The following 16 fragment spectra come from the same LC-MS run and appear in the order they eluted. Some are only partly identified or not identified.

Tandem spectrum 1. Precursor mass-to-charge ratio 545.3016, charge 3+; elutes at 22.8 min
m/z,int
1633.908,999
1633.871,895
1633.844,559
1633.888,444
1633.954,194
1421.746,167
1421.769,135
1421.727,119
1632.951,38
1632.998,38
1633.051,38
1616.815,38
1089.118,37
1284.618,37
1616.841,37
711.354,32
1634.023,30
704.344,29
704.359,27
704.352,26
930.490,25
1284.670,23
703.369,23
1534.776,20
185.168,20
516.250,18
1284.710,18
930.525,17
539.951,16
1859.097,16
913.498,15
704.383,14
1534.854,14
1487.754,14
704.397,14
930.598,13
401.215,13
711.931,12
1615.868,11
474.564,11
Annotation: 185.168 -> a2; 704.383 -> y6; 913.498 -> b8-NH3; 930.525 -> b8; 1284.670 -> y11; 1421.746 -> y12; 1534.854 -> y13; 1633.908 -> p
Shortlist:
1. VLHRPVNNPGQFQK (confidence 0.60)
Neutral mass: 1632.883 Da

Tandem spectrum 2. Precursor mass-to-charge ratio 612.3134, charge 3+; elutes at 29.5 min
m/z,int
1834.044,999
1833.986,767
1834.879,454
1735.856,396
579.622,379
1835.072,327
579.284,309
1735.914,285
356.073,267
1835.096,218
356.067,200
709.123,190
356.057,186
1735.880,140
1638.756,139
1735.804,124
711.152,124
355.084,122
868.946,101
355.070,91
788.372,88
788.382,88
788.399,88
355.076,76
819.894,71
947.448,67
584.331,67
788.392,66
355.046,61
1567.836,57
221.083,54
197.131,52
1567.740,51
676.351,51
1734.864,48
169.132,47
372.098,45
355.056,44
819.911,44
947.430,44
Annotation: 169.132 -> a2; 197.131 -> b2; 819.894 -> y15 2+; 947.448 -> y8; 1567.740 -> y14; 1735.856 -> y16
Shortlist:
1. VPAGSTVYLAN(+0.98)QDNKEK (confidence 0.15)
2. VPAGSTVYLANQDN(+0.98)KEK (confidence 0.10)
3. VPAGSTVYLANQ(+0.98)DNKEK (confidence 0.10)
Too few site-determining ions to place the modification firmly.
Neutral mass: 1833.918 Da

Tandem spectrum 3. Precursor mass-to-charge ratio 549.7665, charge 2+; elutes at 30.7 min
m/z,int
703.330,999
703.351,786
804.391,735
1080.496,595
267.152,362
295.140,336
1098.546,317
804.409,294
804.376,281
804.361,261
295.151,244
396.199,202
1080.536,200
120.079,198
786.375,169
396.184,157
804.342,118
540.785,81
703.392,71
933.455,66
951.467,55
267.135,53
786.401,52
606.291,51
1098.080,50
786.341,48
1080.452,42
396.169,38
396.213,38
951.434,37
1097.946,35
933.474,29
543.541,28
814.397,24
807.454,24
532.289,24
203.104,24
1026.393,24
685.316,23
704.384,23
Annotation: 120.079 -> F immonium; 267.152 -> a2; 295.140 -> b2; 396.199 -> b3; 606.291 -> y5; 685.316 -> y6-H2O; 703.330 -> y6; 786.375 -> y7-H2O; 804.391 -> y7; 933.455 -> y8-H2O; 951.467 -> y8
Shortlist:
1. FFTPSQSER (confidence 0.98)
PTMs: none | Precursor error: +3.9 ppm | Matched intensity: 44% | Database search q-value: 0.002 | Neutral mass: 1097.518 Da

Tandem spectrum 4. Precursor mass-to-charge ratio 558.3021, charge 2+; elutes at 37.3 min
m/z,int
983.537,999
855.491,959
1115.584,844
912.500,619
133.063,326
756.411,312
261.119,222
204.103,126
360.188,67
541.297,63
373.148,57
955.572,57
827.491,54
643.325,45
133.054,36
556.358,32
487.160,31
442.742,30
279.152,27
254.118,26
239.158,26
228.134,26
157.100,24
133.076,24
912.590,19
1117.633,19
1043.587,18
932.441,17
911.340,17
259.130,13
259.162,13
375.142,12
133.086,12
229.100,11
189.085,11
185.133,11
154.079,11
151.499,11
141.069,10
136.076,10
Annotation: 133.063 -> y1; 228.134 -> internal VGA; 261.119 -> y3; 360.188 -> y4; 643.325 -> b5; 756.411 -> b6; 827.491 -> a7; 855.491 -> b7; 912.500 -> b8; 983.537 -> b9; 1115.584 -> p
Shortlist:
1. NRPQFLVGAN (confidence 0.98)
PTMs: none | Precursor error: +1.2 ppm | Matched intensity: 85% | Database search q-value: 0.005 | Neutral mass: 1114.590 Da

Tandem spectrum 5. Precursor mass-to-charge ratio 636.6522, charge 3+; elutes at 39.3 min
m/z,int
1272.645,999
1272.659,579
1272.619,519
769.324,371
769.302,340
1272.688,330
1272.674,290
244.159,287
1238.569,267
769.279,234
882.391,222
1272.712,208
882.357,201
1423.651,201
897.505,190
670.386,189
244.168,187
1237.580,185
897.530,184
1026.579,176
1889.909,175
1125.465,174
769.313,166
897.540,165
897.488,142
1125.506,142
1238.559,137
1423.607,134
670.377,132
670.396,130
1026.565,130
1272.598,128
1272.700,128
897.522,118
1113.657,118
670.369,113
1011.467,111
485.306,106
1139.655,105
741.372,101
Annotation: 244.168 -> y2; 485.306 -> y4; 670.386 -> y6; 769.302 -> b6; 882.391 -> b7; 897.522 -> y8; 1026.565 -> y9; 1125.465 -> b9; 1139.655 -> y10; 1238.559 -> b10; 1423.651 -> b12
Shortlist:
1. HQSQC(+57.02)QLQ(+0.98)NLNALQPK (confidence 0.85)
PTMs: carbamidomethylation on C5 and deamidation on Q8 | Precursor error: +1.5 ppm | Matched intensity: 22% | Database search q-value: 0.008 | Neutral mass: 1906.935 Da

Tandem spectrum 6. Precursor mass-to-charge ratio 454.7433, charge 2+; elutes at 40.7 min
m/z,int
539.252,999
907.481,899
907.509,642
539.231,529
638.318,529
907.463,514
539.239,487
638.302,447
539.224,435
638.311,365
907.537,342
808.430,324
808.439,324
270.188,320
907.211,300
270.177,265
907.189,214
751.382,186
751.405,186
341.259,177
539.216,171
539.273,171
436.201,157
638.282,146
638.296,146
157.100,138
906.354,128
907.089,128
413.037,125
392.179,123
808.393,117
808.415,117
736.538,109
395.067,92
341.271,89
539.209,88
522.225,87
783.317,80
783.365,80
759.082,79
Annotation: 157.100 -> b2; 270.177 -> b3; 539.239 -> y4; 638.311 -> y5; 751.382 -> y6; 808.415 -> y7; 907.481 -> p
Shortlist:
1. VGLVFC(+57.02)GR with an M+1 precursor (confidence 0.80)
Neutral mass: 907.472 Da (M+1 peak)

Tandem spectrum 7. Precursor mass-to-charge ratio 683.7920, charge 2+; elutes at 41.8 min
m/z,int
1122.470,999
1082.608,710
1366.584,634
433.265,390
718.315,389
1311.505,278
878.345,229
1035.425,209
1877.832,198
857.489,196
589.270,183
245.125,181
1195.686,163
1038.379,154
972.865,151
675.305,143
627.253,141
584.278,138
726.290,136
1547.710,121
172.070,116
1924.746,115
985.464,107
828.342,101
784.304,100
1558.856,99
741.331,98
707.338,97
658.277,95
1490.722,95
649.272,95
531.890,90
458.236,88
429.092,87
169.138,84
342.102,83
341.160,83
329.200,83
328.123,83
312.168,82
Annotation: 312.168 -> y3-NH3; 458.236 -> y4; 589.270 -> y5; 649.272 -> b5; 718.315 -> y6; 878.345 -> y7; 1038.379 -> b8
Shortlist:
1. (+28.03)-IMSEC(+57.02)EMEPGR (confidence 0.90)
PTMs: dimethylation on the N-terminus and carbamidomethylation on C5 | Precursor error: -2.4 ppm | Matched intensity: 16% | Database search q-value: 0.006 | Neutral mass: 1365.569 Da

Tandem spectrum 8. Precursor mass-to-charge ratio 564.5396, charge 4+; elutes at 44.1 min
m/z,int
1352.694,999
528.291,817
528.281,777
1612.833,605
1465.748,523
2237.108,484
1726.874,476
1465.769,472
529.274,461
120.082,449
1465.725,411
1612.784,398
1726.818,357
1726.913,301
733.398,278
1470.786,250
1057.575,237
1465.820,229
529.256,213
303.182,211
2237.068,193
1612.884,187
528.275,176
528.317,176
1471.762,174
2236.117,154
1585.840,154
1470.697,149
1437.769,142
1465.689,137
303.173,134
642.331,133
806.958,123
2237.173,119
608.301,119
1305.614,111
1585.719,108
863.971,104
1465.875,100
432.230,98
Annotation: no ion series assigned
Shortlist: no peptide assigned
Neutral mass: 2254.129 Da

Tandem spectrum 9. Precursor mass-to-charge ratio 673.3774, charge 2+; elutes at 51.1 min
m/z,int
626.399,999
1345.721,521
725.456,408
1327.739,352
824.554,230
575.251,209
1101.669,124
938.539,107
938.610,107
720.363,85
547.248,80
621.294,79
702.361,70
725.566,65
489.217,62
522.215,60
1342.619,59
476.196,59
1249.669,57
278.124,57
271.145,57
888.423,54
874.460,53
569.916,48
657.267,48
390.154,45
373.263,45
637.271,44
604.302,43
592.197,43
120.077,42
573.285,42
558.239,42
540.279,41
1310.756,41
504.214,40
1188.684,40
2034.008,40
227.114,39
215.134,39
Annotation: 373.263 -> y3; 504.214 -> b4-H2O; 522.215 -> b4; 621.294 -> b5; 626.399 -> y6; 702.361 -> b6-H2O; 720.363 -> b6; 725.456 -> y7; 824.554 -> y8; 1101.669 -> y10; 1188.684 -> y11
Shortlist:
1. (+28.03)-ESYNVVPGVVVR (confidence 0.40)
Neutral mass: 1344.740 Da

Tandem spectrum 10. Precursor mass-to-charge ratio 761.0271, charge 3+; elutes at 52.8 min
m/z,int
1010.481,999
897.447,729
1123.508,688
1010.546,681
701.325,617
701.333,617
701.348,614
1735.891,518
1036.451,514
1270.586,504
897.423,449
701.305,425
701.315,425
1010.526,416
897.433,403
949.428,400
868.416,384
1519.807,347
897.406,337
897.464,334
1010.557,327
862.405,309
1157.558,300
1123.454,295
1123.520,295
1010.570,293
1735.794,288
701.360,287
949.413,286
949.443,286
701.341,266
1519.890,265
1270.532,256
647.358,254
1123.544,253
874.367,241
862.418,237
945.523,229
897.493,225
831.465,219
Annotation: 701.325 -> b7; 701.333 -> b14-NH3 2+; 862.405 -> y8; 897.447 -> b9; 949.428 -> y9; 1010.481 -> y20-NH3 2+; 1010.526 -> b10; 1036.451 -> y10; 1123.508 -> y11; 1270.532 -> y12; 1735.794 -> b17
Shortlist:
1. RSGDDGIPVIFSSSDSDDGVVR with an M+1 precursor (confidence 0.90)
PTMs: none | Matched intensity: 37% | Protein match: 21 kDa seed protein (LOC107938173, A0A1U8MIX0) | Neutral mass: 2280.059 Da (M+1 peak)

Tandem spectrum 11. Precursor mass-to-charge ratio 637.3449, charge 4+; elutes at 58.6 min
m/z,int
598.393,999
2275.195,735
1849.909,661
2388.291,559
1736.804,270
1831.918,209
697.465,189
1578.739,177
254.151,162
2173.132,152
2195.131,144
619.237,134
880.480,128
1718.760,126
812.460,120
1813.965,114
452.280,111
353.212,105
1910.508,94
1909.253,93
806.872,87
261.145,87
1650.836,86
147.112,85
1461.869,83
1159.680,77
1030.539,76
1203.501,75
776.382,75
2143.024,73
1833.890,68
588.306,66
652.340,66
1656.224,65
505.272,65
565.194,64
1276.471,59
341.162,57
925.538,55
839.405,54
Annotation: 147.112 -> y1; 254.151 -> b3-H2O; 598.393 -> y6; 697.465 -> y7; 1736.804 -> b15; 1831.918 -> b16-H2O; 1849.909 -> b16; 2275.195 -> y20; 2388.291 -> y21
Shortlist:
1. GTLTFLTHENKESYN(+0.98)IVPGVVVK (confidence 0.30)
2. GTLTFLTHEN(+0.98)KESYNIVPGVVVK (confidence 0.30)
3. GTLTFLTHENKESYNIVPGVVVK with an M+1 precursor (confidence 0.20)
Neutral mass: 2545.350 Da

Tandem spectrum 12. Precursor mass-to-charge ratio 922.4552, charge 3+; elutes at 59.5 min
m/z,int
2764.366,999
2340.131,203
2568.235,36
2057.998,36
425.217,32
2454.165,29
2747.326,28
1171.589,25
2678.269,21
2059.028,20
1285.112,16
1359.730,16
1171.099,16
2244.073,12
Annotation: 425.217 -> b4; 1171.099 -> y20 2+; 1285.112 -> y22 2+; 1359.730 -> y12; 2059.028 -> y17; 2244.073 -> y19
Shortlist:
1. PVNNPGQFEEFFPAGSQRPQSYLR (confidence 0.60)
Neutral mass: 2764.344 Da

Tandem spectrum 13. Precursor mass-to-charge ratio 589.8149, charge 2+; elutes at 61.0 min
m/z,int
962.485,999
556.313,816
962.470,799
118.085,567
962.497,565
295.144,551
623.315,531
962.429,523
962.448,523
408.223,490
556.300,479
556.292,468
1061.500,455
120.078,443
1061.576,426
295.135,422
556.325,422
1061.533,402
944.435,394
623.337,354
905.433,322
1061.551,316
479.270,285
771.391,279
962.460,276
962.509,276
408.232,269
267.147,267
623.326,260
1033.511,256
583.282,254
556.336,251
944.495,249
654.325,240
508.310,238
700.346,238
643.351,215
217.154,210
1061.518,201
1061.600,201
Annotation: 118.085 -> y1; 120.078 -> F immonium; 217.154 -> y2; 267.147 -> a2; 295.144 -> b2; 408.232 -> b3; 479.270 -> b4; 556.313 -> y6; 623.315 -> b6; 643.351 -> y7; 771.391 -> y9; 962.470 -> b10; 1061.533 -> b11
Shortlist:
1. FFLAGSPQGGVV (confidence 0.99)
PTMs: none | Precursor error: +1.8 ppm | Matched intensity: 36% | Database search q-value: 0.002 | Neutral mass: 1177.615 Da

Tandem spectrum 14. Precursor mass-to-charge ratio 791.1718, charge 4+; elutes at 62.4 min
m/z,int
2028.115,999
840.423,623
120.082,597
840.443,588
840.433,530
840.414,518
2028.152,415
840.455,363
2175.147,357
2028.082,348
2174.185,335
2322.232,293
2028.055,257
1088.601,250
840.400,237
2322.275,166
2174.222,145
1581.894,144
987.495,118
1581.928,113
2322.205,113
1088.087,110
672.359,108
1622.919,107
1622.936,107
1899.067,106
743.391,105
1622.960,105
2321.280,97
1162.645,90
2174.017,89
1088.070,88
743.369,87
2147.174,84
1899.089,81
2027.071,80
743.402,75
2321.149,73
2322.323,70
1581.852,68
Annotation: 120.082 -> F immonium; 743.369 -> y7; 840.433 -> y8; 987.495 -> y9; 1088.087 -> b19 2+; 1622.960 -> b15; 1899.067 -> b17; 2028.115 -> b18; 2147.174 -> a19; 2175.147 -> b19; 2322.232 -> b20
Shortlist:
1. LIIAVLHRPVNNPGQFEEFFPAGSQRPQ (confidence 0.60)
Neutral mass: 3160.658 Da

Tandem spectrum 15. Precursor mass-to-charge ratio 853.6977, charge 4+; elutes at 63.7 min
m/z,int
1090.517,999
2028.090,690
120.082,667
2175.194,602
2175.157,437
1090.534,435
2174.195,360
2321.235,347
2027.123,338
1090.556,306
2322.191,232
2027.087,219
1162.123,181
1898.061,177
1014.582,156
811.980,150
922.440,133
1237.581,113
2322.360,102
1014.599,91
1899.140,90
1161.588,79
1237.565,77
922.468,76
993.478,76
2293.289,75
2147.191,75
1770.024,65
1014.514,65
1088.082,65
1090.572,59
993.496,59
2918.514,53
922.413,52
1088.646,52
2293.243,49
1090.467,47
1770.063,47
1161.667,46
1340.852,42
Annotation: 120.082 -> F immonium; 811.980 -> b15 2+; 922.440 -> y8; 993.478 -> y9; 1088.082 -> b19 2+; 1090.534 -> y10; 1237.581 -> y11; 1770.024 -> b16; 2028.090 -> b18; 2175.157 -> b19; 2918.514 -> b26
Shortlist:
1. LIIAVLHRPVNNPGQFEEFFPAGSQRPQSY (confidence 0.90)
PTMs: none | Precursor error: +2.7 ppm | Matched intensity: 36% | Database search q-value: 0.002 | Neutral mass: 3410.762 Da

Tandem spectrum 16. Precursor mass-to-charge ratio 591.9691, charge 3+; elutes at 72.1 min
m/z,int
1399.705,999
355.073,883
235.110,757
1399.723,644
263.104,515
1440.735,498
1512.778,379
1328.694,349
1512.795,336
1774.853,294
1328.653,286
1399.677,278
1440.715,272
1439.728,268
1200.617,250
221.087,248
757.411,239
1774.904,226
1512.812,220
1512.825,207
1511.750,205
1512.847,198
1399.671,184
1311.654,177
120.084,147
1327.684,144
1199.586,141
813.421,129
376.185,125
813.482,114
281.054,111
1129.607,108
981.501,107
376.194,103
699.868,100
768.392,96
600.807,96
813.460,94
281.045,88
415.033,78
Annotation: 235.110 -> a2; 263.104 -> b2; 376.185 -> b3; 376.194 -> y6-NH3 2+; 699.868 -> y12 2+; 768.392 -> y6; 981.501 -> y8; 1327.684 -> y11
Shortlist:
1. N(+0.98)FLAQAFNVDHDIIR (confidence 0.25)
Neutral mass: 1772.885 Da

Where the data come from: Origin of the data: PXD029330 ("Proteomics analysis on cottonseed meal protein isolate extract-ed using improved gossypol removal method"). The specimen is from Gossypium hirsutum. The study developed an alkaline extraction with an acidified ethanol gossypol-removal step to make a cottonseed meal protein isolate fit for human food. Label-free shotgun proteomics compared the isolate before and after gossypol removal, with three biological replicates each. Digestibility fractions from an in vitro pepsin and trypsin/chymotrypsin assay were also profiled. Recorded for this sample: material: cottonseed meal protein isolate; treatment: gossypol removal (phosphoric acid in ethanol). Peptides were produced with trypsin as the protease. The peptides were measured on TripleTOF 6600.